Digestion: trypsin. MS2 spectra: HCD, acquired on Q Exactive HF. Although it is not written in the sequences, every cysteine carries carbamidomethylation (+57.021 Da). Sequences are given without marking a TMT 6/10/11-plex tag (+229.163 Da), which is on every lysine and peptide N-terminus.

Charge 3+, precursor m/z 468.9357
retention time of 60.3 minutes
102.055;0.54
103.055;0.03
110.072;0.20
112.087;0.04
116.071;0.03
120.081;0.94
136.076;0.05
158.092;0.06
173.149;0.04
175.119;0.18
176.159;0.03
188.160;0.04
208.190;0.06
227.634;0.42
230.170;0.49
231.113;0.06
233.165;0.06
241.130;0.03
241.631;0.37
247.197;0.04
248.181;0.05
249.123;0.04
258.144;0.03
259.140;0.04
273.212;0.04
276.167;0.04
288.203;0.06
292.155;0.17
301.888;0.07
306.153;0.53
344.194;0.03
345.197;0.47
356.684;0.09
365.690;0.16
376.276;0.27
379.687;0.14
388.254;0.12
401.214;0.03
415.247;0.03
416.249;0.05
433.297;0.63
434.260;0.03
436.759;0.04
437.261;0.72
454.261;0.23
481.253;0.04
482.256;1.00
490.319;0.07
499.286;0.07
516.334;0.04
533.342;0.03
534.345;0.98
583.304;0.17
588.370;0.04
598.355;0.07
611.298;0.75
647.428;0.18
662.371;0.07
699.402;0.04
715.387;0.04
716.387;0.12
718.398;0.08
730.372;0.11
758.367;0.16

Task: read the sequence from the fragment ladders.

The precursor's neutral mass is 1403.785 Da, given m/z 468.9357 and charge 3+.

The y series is read from the C-terminus and starts from water plus a proton (19.018):
y1 376.276: +357.258 = K(+229.16)
y2 433.297: +57.021 = G
y3 534.345: +101.048 = T
y4 647.428: +113.083 = L/I
Last y ion to MH+: 757.36 = a gap that this step does not resolve

Beginning at a proton (1.007), read the b ions from the N-terminus:
b1 345.197: +344.190 = D with the terminal +229.16
b2 482.256: +137.059 = H
b3 611.298: +129.042 = E
b4 758.367: +147.069 = F

Answer: the peptide is DHEFITGK, with calculated mass 1403.781 Da. The steps do not tell L from I, so the letters chosen there are not shown by the ladders.

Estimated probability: 99%
Identified fragments: {"482.256": "b2", "534.345": "y3", "120.081": "immonium F", "611.298": "b3", "433.297": "y2", "102.055": "immonium E", "306.153": "b3++", "230.170": "cleaved tag", "345.197": "b1", "241.631": "b2++", "376.276": "y1", "454.261": "a2", "110.072": "immonium H", "647.428": "y4", "583.304": "a3", "758.367": "b4", "379.687": "b4++", "730.372": "a4", "516.334": "y3-H2O"}